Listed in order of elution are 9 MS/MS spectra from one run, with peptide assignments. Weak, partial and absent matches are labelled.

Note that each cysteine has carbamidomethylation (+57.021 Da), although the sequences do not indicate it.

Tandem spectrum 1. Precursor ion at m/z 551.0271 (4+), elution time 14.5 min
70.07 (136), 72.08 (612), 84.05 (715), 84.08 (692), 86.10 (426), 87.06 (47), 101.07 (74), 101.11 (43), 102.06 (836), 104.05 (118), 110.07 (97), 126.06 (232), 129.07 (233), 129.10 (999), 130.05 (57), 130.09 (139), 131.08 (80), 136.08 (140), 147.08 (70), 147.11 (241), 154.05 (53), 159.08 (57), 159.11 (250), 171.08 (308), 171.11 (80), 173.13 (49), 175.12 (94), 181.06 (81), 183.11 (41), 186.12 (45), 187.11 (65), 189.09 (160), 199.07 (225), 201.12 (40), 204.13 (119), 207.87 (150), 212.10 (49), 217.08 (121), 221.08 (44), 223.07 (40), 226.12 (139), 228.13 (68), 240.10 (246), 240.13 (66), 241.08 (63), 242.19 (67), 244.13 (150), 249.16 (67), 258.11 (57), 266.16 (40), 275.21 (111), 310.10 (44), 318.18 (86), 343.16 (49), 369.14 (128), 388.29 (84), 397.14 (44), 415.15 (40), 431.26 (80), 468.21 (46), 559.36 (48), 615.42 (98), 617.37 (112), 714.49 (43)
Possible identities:
1. ESESVDKVMDQKEHKLNGK [90%]
Bonds covered: 6 of 18; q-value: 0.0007; Precursor neutral mass: 2200.079 Da
What each peak is: {"129.10": "y1-18", "102.06": "a1", "84.05": "imm(E-18)", "84.08": "imm(K-17)", "72.08": "imm(V)", "86.10": "imm(L/I)", "147.11": "y1", "199.07": "b2-18", "189.09": "a2", "130.09": "y1-17", "217.08": "b2", "204.13": "y2", "104.05": "imm(M)", "110.07": "imm(H)", "318.18": "y3", "431.26": "y4", "101.07": "imm(Q)", "187.11": "y2-17", "559.36": "y5", "87.06": "imm(N)", "186.12": "y2-18", "101.11": "imm(K)", "415.15": "b4-18"}

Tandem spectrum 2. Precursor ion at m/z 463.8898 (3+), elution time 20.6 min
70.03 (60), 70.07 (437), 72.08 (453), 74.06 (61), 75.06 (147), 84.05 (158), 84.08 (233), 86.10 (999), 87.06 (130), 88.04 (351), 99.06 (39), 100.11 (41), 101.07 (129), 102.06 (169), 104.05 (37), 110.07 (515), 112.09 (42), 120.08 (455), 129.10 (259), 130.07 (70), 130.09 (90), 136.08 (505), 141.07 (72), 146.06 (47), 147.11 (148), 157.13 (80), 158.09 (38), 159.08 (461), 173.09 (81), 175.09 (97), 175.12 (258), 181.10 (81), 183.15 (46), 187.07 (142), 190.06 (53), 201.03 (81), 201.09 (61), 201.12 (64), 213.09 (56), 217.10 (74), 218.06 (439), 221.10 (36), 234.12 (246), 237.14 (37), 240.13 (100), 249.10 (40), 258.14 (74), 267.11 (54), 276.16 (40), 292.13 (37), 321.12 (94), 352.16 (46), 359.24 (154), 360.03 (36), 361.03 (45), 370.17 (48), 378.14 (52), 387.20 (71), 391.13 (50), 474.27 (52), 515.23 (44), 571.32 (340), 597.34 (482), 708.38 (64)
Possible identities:
1. NFYQEHPDLAR [65%]
2. none of these [35%]
Precursor neutral mass: 1388.648 Da
What each peak is: {"86.10": "imm(L/I)", "110.07": "imm(H)", "136.08": "imm(Y)", "120.08": "imm(F)", "70.07": "imm(P)", "88.04": "imm(D)", "571.32": "y5", "175.12": "y1", "234.12": "a2", "102.06": "imm(E)", "84.05": "imm(E-18)", "359.24": "y3", "87.06": "a1", "101.07": "imm(Q)", "708.38": "y6", "213.09": "int PD", "267.11": "int EH", "474.27": "y4", "112.09": "imm(R-17)", "249.10": "int EH-18", "158.09": "y1-17", "292.13": "int YQ"}

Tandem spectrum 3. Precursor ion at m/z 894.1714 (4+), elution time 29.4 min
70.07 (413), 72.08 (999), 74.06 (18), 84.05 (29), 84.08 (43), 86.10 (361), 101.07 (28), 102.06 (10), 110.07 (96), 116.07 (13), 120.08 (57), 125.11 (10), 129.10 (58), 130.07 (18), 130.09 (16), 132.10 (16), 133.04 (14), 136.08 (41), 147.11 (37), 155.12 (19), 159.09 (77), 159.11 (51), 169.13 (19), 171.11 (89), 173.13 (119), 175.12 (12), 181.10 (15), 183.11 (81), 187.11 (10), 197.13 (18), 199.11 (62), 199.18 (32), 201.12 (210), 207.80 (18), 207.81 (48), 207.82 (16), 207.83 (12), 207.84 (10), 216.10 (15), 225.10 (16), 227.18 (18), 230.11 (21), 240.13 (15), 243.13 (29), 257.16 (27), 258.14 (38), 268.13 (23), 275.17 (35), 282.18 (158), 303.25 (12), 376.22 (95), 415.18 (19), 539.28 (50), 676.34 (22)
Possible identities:
1. LSVPTSEWQRGDVFTCSVM(+15.99)HEALHNHYTQK [60%]
2. none of these [40%]
Precursor neutral mass: 3572.656 Da
What each peak is: {"72.08": "imm(V)", "70.07": "imm(P)", "86.10": "imm(L/I)", "201.12": "b2", "282.18": "b3-18", "173.13": "a2", "110.07": "imm(H)", "376.22": "y3", "171.11": "int PT-28", "183.11": "b2-18", "159.09": "imm(W)", "199.11": "int PT", "129.10": "y1-18", "120.08": "imm(F)", "159.11": "int SV-28", "539.28": "y4", "84.08": "imm(K-17)", "136.08": "imm(Y)", "258.14": "y2-17", "147.11": "y1", "275.17": "y2", "84.05": "imm(E-18)", "101.07": "imm(Q)", "257.16": "y2-18", "676.34": "y5", "230.11": "int TQ", "415.18": "int PTSE", "169.13": "int VP-28", "197.13": "int VP", "74.06": "y1^2", "130.09": "y1-17", "181.10": "int PT-18", "133.04": "imm(C(cam))", "187.11": "int SV", "102.06": "imm(E)"}

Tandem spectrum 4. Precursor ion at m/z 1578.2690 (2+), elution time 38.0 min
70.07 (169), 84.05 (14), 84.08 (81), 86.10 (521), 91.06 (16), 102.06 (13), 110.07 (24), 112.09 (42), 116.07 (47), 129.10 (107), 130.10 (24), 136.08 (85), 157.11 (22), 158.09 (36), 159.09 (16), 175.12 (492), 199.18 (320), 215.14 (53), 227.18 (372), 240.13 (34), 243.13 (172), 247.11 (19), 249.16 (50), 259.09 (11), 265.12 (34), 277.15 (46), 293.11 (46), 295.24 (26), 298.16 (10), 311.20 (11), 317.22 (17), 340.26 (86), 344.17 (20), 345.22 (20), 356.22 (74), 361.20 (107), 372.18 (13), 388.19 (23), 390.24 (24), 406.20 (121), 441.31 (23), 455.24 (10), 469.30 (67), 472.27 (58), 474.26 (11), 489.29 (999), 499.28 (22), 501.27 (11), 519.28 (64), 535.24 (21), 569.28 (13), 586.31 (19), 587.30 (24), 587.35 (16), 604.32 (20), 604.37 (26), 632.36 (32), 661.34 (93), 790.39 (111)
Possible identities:
1. LLLEYLEEKYEEHLYERDEGDKWR [90%]
Bonds covered: 10 of 23; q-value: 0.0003; Precursor neutral mass: 3154.523 Da
What each peak is: {"489.29": "y3", "86.10": "imm(L/I)", "175.12": "y1", "227.18": "b2", "199.18": "a2", "243.13": "int LE", "406.20": "int LEY", "790.39": "y6", "361.20": "y2", "661.34": "y5", "340.26": "b3", "136.08": "imm(Y)", "84.08": "imm(K-17)", "356.22": "int LLE", "469.30": "b4", "519.28": "int LLEY", "472.27": "y3-17", "215.14": "int LE-28", "249.16": "int YL-28", "277.15": "int YL", "293.11": "int EY", "112.09": "imm(R-17)", "158.09": "y1-17", "265.12": "int EY-28", "632.36": "b5", "604.37": "a5", "110.07": "imm(H)", "587.30": "y4-17", "441.31": "a4", "388.19": "int LEY-18", "157.11": "y1-18", "535.24": "int EYLE", "604.32": "y4", "344.17": "y2-17", "586.31": "y4-18", "159.09": "imm(W)", "84.05": "imm(E-18)", "372.18": "int LEE", "102.06": "imm(E)", "259.09": "int EE"}

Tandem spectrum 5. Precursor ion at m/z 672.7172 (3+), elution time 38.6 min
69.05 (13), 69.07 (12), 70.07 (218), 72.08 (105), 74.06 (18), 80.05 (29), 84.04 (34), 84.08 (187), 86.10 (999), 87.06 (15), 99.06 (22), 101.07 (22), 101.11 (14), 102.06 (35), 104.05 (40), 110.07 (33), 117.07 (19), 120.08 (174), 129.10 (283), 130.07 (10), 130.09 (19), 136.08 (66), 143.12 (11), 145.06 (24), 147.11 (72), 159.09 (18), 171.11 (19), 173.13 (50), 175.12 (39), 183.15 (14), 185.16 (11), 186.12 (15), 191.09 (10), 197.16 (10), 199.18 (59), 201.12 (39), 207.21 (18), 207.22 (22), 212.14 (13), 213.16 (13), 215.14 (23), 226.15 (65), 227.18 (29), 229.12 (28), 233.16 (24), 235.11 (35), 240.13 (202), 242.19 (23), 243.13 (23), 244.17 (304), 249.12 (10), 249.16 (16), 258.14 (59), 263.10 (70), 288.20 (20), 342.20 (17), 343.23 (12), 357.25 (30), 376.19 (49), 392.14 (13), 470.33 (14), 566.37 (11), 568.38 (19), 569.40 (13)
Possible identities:
1. GSLLDFLKSDEGGKVLLPK [90%]
Bonds covered: 7 of 18; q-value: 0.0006; Precursor neutral mass: 2015.130 Da
What each peak is: {"86.10": "imm(L/I)", "244.17": "y2", "129.10": "y1-18", "70.07": "imm(P)", "240.13": "b3-18", "84.08": "imm(K-17)", "120.08": "imm(F)", "72.08": "imm(V)", "147.11": "y1", "263.10": "int DF", "226.15": "y2-18", "199.18": "int LL-28", "258.14": "b3", "173.13": "int SL-28", "376.19": "int LDF", "201.12": "int SL", "102.06": "imm(E)", "235.11": "int DF-28", "84.04": "imm(E-18)", "357.25": "y3", "227.18": "int LL", "229.12": "int LD", "145.06": "b2", "242.19": "int LK", "130.09": "y1-17", "117.07": "a2", "74.06": "y1^2", "342.20": "int LLD", "186.12": "int GK", "470.33": "y4", "101.11": "imm(K)", "569.40": "y5", "213.16": "int VL", "185.16": "int VL-28"}

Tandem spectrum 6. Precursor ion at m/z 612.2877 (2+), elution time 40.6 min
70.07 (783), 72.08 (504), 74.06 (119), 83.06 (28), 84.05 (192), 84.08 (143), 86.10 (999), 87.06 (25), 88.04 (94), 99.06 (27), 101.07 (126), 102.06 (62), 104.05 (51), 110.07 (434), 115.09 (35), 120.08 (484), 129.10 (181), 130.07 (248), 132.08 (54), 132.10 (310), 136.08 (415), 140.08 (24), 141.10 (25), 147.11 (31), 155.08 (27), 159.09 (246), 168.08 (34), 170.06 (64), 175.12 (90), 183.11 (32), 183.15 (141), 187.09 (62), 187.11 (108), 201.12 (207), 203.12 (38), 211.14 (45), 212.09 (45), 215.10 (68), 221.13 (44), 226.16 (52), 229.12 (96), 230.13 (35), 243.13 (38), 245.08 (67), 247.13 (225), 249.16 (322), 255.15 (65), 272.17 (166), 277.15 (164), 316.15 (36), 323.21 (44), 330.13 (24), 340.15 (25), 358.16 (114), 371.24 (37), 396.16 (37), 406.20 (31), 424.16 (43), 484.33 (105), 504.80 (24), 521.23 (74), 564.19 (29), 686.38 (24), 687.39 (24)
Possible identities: not identified
Precursor neutral mass: 1222.561 Da

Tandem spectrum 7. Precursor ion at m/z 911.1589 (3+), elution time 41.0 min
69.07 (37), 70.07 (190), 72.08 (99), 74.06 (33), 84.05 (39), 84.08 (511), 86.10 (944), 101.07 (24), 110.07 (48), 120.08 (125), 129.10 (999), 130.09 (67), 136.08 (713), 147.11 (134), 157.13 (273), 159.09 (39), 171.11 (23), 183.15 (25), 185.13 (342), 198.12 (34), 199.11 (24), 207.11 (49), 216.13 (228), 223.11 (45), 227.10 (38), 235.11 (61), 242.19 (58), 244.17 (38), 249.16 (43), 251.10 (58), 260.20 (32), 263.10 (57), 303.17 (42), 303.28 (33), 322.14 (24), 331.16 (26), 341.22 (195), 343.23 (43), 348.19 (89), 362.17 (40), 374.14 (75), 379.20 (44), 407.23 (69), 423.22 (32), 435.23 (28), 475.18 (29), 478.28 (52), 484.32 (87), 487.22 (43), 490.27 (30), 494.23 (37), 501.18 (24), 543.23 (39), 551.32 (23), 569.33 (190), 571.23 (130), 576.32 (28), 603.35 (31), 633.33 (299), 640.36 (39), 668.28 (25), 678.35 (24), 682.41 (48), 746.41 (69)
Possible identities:
1. IAYSKDFETLKVDFLSKLPEM(+15.99)LK [90%]
Bonds covered: 9 of 22; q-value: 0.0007; Precursor neutral mass: 2730.455 Da
What each peak is: {"129.10": "y1-18", "86.10": "imm(L/I)", "136.08": "imm(Y)", "84.08": "imm(K-17)", "185.13": "b2", "633.33": "y5", "157.13": "a2", "216.13": "int SK", "569.33": "y5-64", "70.07": "imm(P)", "147.11": "y1", "120.08": "imm(F)", "72.08": "imm(V)", "348.19": "b3", "374.14": "int PEM(+15.99)", "407.23": "y3", "746.41": "y6", "130.09": "y1-17", "235.11": "int AY", "251.10": "int YS", "242.19": "y2-18", "263.10": "int DF", "207.11": "int AY-28", "682.41": "y6-64", "223.11": "int YS-28", "379.20": "int YSK", "487.22": "int LPEM(+15.99)", "343.23": "y3-64", "362.17": "int VDF", "84.05": "imm(E-18)", "227.10": "int PE", "494.23": "int YSKD", "198.12": "int SK-18", "74.06": "y1^2", "260.20": "y2", "490.27": "int KVDF", "435.23": "b4", "331.16": "b6-17^2", "322.14": "int AYS", "199.11": "int PE-28", "678.35": "b6"}

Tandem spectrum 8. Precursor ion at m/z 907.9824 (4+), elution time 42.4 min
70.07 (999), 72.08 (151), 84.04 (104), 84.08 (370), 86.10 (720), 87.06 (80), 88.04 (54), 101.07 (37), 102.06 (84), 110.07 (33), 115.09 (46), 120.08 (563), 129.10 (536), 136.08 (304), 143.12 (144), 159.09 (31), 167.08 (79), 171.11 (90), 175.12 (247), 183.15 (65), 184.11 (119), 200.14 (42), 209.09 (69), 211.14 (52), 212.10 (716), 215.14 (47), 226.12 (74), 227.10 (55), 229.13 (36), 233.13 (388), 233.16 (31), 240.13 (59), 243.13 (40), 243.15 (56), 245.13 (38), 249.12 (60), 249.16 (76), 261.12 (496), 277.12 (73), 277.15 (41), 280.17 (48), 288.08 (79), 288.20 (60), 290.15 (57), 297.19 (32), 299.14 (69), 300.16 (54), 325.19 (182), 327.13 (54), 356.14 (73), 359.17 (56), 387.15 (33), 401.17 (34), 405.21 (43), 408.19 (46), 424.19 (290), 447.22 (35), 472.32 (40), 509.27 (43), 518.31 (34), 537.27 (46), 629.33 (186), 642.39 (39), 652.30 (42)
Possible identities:
1. NKKFELGLEFPNLPYYIDGDVKLTQSM(+15.99)AIIR [60%]
2. none of these [40%]
Precursor neutral mass: 3627.900 Da
What each peak is: {"70.07": "imm(P)", "86.10": "imm(L/I)", "120.08": "imm(F)", "84.08": "imm(K-17)", "136.08": "imm(Y)", "424.19": "int PYY", "175.12": "y1", "325.19": "int PNL", "72.08": "imm(V)", "84.04": "imm(E-18)", "102.06": "imm(E)", "87.06": "a1", "288.08": "int DGD", "226.12": "b2-17", "288.20": "y2", "243.15": "b2", "359.17": "int FPN", "88.04": "imm(D)", "300.16": "int ELG", "537.27": "int LPYY", "405.21": "int KFE", "652.30": "int PYYID", "472.32": "y4", "642.39": "y6-64", "101.07": "imm(Q)", "447.22": "int FELG", "518.31": "b4", "401.17": "int IDGD", "387.15": "int DGDV"}

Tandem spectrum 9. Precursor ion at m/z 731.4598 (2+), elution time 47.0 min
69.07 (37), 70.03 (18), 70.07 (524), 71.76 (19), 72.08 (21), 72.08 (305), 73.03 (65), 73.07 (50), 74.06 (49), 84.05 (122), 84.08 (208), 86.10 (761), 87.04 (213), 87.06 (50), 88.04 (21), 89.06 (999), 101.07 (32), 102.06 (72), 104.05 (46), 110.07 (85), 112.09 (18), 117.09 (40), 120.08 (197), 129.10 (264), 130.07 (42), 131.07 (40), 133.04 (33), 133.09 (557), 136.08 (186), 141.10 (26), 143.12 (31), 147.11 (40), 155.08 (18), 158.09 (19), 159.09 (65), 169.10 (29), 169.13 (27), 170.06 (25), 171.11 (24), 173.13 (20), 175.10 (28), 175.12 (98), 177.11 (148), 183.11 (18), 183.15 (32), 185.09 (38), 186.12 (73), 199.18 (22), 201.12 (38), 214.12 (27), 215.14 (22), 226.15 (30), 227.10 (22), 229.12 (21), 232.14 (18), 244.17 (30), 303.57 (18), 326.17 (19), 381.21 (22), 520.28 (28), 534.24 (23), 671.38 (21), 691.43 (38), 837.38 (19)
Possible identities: unidentified
Precursor neutral mass: 1460.905 Da

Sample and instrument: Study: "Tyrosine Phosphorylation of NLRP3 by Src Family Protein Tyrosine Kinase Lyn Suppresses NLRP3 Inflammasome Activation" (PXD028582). Species of origin: Mus musculus. Digestion enzyme: trypsin. Mass spectrometer used: Q Exactive HF.